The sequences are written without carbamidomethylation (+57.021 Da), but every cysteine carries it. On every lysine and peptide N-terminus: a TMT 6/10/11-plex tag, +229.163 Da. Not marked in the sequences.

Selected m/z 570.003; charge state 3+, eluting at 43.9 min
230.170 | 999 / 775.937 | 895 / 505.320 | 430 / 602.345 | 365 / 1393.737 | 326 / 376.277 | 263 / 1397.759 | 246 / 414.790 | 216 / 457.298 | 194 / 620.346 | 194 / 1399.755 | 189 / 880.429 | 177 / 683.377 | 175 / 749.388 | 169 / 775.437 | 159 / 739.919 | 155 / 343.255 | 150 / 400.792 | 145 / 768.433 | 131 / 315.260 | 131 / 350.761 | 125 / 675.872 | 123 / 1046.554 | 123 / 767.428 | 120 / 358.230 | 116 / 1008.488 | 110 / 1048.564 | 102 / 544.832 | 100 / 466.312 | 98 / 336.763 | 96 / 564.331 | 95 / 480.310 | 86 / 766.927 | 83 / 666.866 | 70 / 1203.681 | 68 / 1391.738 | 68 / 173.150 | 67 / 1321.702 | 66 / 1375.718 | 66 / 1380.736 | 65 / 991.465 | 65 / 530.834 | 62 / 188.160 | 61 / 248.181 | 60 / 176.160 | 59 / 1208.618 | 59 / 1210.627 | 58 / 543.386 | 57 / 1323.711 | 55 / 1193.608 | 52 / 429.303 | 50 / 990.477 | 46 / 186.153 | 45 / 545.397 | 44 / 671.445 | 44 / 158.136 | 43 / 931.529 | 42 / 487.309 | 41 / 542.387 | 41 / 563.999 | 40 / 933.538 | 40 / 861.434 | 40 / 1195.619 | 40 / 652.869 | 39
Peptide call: LKQMEDEK
Est. probability: 99%
Bonds covered: 7 of 7
Precursor neutral mass: 1706.987 Da
Order not shown by the fragments: none
Explained peaks:
- whole tag, 230.170
- a1, 315.260
- b1, 343.255
- b2++, 350.761
- y1, 376.277
- b3++, 414.790
- b4++, 480.310
- y2-H2O, 487.309
- y2, 505.320
- b5++, 544.832
- prec-H2O+++, 563.999
- prec-NH3+++, 564.331
- b6++, 602.345
- y3, 620.346
- b7++, 666.866
- y7++, 683.377
- y4, 749.388
- y5, 880.429
- y6-H2O, 990.477
- y6-NH3, 991.465
- y6, 1008.488
- b6, 1203.681

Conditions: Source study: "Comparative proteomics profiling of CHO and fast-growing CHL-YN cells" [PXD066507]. Species: Cricetulus griseus. Sample conditions: tmt channels: CHO-K1-IgG cells, CHL-YN-IgG cells, lung tissue (triplicates); fraction: 12. The protein sample was treated with trypsin for digestion. Instrument: Orbitrap Fusion Lumos (fragmentation by HCD).